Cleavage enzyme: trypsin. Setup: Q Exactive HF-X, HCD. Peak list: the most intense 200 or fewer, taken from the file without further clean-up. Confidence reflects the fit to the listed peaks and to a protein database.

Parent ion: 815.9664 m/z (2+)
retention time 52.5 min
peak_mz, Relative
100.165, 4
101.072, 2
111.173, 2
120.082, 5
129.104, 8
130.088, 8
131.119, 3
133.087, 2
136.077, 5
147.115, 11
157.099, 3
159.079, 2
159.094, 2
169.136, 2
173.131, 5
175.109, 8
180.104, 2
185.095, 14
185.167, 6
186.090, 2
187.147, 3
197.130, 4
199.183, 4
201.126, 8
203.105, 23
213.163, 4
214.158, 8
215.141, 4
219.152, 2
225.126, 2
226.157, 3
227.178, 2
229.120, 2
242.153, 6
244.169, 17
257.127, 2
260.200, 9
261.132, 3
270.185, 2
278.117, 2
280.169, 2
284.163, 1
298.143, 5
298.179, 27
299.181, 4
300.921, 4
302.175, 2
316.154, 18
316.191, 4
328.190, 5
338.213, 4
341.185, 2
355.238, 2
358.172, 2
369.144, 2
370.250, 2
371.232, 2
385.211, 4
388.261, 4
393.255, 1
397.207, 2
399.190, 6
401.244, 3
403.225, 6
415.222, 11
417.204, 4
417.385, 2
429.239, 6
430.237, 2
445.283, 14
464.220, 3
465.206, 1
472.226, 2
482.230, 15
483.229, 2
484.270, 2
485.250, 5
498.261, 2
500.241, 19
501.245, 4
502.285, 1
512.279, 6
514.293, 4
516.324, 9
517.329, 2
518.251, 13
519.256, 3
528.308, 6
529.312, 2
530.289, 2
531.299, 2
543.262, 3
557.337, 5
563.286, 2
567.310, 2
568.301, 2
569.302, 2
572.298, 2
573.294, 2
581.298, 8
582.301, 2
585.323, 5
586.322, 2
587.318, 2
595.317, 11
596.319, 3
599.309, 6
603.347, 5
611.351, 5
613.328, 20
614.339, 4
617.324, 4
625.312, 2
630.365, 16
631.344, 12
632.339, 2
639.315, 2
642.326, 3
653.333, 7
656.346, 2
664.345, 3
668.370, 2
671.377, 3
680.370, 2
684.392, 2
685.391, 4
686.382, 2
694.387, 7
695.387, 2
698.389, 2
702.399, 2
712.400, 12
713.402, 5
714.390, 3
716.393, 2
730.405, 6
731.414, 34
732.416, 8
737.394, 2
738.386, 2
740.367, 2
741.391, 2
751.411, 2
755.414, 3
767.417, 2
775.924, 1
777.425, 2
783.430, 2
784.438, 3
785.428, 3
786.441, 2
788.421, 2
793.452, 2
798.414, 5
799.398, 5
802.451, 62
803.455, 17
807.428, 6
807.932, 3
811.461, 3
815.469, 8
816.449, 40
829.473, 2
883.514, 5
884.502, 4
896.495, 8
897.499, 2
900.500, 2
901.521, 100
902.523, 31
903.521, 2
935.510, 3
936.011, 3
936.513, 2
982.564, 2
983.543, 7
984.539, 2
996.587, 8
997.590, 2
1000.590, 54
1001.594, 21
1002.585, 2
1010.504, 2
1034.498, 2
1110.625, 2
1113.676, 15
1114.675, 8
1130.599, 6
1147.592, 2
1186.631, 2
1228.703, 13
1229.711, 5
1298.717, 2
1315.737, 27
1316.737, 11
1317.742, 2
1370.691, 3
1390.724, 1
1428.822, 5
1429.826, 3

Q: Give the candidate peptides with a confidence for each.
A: TTISDLVVATNAGQIK 0.99

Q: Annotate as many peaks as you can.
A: immonium Q 101.07, y1-H2O 129.10, y1-NH3 130.09, y1 147.12, int. IS-CO 173.13, a2 175.11, b2-H2O 185.10, int. LV-CO 185.17, int. NA 186.09, int. TI-CO 187.15, int. TI-H2O 197.13, int. IS 201.13, b2 203.11, int. LV 213.16, int. QI-CO 214.16, int. TI 215.14, int. DL 229.12, int. QI 242.15, int. AGQ 257.13, y2 260.20, int. VVA 270.19, int. TIS-H2O 284.16, int. ISD-H2O 298.14, b3-H2O 298.18, b3-H2O+i 299.18, int. TIS 302.18, int. ISD 316.15, b3 316.19, int. DLV 328.19, y3-H2O 370.25, y3-NH3 371.23, b4-H2O 385.21, y3 388.26, b4 403.23, int. SDLV 415.22, int. TISD 417.20, int. ISDL 429.24, y4 445.28, b5-H2O 500.24, b5-H2O+i 501.25, y5 516.32, y5+i 517.33, b5 518.25, b5+i 519.26, y11²⁺ 557.34, a6 603.35, b6-H2O 613.33, y6 630.37, b6 631.34, b7-H2O 712.40, b7-H2O+i 713.40, y7-NH3 714.39, b7 730.41, y7 731.41, y7+i 732.42, y8-H2O 784.44, y8-NH3 785.43, y8 802.45, y8+i 803.46, b8-H2O 811.46, b8 829.47, y9-H2O 883.51, y9-NH3 884.50, y9 901.52, y9+i 902.52, y9+2i 903.52, b10-H2O 983.54, b10-H2O+i 984.54, y10 1000.59, y10+i 1001.59, y11 1113.68, y11+i 1114.68, y12 1228.70, y12+i 1229.71, y13-NH3 1298.72, y13 1315.74, y13+i 1316.74, y13+2i 1317.74, y14 1428.82, y14+i 1429.83

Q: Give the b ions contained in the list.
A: b2, b3, b4, b5, b6, b7 and b8.

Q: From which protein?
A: Enolase (eno, A0AB35G0D6, Leuconostoc gelidum), residues 377 to 392 (not unique: other genes encoding it, 1).